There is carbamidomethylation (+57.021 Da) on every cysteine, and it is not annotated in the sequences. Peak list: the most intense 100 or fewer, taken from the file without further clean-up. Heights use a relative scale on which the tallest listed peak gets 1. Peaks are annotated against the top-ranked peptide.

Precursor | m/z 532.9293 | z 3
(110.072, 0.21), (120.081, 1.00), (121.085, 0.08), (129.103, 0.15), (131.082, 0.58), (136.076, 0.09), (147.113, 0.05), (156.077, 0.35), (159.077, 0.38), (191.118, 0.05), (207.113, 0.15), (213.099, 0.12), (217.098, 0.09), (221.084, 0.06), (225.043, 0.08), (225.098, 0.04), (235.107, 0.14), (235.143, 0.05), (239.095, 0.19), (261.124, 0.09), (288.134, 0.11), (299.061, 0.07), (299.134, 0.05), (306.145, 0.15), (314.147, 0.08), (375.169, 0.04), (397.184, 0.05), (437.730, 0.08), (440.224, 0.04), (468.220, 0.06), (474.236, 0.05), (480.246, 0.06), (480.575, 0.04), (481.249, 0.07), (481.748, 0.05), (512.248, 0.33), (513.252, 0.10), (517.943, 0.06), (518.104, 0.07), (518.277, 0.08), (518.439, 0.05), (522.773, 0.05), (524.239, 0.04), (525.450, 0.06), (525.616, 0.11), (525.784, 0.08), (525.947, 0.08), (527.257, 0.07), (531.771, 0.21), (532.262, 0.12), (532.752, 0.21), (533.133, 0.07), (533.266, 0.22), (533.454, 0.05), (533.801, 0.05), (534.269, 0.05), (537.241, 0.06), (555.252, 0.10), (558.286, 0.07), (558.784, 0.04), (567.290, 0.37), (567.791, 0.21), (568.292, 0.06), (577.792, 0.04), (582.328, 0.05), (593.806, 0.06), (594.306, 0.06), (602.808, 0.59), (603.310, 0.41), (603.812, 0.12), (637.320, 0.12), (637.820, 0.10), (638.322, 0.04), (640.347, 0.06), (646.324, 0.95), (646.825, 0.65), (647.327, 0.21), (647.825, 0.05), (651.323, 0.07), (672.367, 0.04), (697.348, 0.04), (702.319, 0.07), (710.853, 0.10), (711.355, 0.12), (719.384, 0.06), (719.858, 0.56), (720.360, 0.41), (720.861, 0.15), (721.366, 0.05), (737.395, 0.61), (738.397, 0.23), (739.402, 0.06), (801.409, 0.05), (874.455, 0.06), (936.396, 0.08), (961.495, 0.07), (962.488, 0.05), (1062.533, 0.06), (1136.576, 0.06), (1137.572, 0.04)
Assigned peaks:
ion	m/z
y1	156.077
y2	213.099
y3	314.147
y5	512.248
y6	640.347
y7	737.395
y8	874.455
y8++	437.730
y9	961.495
y9++	481.249
y10	1062.533
y11++	567.290
y12++	602.808
y13++	646.324
y14++	719.858
b2	159.077
b3	306.145
y4-H2O	397.184
y7-H2O	719.384
y11-H2O++	558.286
y12-H2O++	593.806
y13-H2O++	637.320
y14-H2O++	710.853
b3-H2O	288.134
b4-H2O	375.169
a2	131.082
prec-NH3+++	527.257
internal FS-CO	207.113
internal FS-H2O	217.098
internal SH	225.098
internal FS	235.107
internal PKPTTG	582.328
imm H	110.072
imm F	120.081
imm F 13C	121.085
y9++ 13C	481.748
y5 13C	513.252
y11-H2O++ 13C	558.784
y11++ 13C	567.791
y11++ 13C2	568.292
y12-H2O++ 13C	594.306
y12++ 13C	603.310
y12++ 13C2	603.812
y13-H2O++ 13C	637.820
y13-H2O++ 13C2	638.322
y13++ 13C	646.825
y13++ 13C2	647.327
y13++ 13C3	647.825
y14-H2O++ 13C	711.355
y14++ 13C	720.360
y14++ 13C2	720.861
y14++ 13C3	721.366
y7 13C	738.397
y7 13C2	739.402
Top hit: SAFSAATSHPKPTTGH
Match confidence: confident
PTMs: none
Chemical formula: C69H105N21O23
Precursor error: -2.0 ppm
Explained intensity: 76%
Backbone bonds with an ion: 13 of 15
Protein match: Melatonin-related receptor (GPR50, Q13585)
Residues: 490-505

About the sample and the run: Material from Homo sapiens was analysed. Fragmentation method: HCD.